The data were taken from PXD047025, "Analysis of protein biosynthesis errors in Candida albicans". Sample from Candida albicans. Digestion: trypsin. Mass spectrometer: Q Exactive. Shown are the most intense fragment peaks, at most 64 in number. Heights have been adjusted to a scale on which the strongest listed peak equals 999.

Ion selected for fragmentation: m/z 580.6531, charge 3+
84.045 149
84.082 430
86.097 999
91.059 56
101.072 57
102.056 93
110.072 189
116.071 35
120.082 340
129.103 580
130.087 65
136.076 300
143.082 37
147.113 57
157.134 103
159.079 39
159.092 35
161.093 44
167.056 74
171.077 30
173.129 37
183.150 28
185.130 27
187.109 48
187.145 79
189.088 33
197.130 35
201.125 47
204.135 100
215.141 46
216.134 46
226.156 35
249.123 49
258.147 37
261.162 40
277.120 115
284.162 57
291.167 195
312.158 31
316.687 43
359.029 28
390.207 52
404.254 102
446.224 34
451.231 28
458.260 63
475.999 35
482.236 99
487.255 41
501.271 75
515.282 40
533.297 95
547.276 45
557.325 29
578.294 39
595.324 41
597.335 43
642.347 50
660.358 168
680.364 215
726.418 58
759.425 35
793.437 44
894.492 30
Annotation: -
Match: none found